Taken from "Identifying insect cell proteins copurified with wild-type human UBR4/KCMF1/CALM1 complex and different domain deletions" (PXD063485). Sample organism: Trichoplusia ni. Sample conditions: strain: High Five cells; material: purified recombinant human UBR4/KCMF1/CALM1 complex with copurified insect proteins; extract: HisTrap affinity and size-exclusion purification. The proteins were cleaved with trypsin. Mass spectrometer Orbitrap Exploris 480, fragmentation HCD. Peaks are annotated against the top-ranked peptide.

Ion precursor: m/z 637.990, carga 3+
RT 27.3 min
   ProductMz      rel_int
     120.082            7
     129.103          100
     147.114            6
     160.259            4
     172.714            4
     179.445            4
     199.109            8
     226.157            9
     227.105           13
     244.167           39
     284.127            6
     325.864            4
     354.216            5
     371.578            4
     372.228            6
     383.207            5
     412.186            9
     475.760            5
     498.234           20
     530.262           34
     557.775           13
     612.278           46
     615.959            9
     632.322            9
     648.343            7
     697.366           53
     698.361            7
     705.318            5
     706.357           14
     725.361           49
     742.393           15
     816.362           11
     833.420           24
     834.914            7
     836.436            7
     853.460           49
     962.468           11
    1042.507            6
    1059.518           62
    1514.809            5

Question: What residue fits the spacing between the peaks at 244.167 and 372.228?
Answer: The residue matching the gap of 128.061 is glutamine (Q), residue mass 128.059.

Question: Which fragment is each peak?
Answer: 147.114: y1+ | 244.167: y2+ | 372.228: y3+ | 648.343: y5+ | 833.420: y7+ | 962.468: y8+ | 1059.518: y9+ | 530.262: y9++ | 383.207: b3+ | 498.234: b4+ | 612.278: b5+ | 725.361: b6+ | 853.460: b7+ | 475.760: b8++ | 706.357: b12++ | 834.914: b14++ | 129.103: y1-H2O+ | 226.157: y2-H2O+ | 354.216: y3-H2O+ | 836.436: b7-NH3+ | 697.366: a6+ | 632.322: parent-NH3+++ | 199.109: internal PE-CO | 227.105: internal PE | 284.127: internal PEG | 412.186: internal PEGQ | 120.082: imm. F

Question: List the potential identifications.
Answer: RPEDNLKPEGQFEQPK
Match probability: 99%
Close rivals: none

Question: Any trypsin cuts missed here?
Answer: Missed cleavages: none.

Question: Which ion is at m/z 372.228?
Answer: The ion y3+ accounts for m/z 372.228: the last 3 residues (QPK), charge 1+.

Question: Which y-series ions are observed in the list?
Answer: y1, y2, y3, y5, y7, y8 and y9.

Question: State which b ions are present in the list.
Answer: b3, b4, b5, b6, b7, b8, b12 and b14.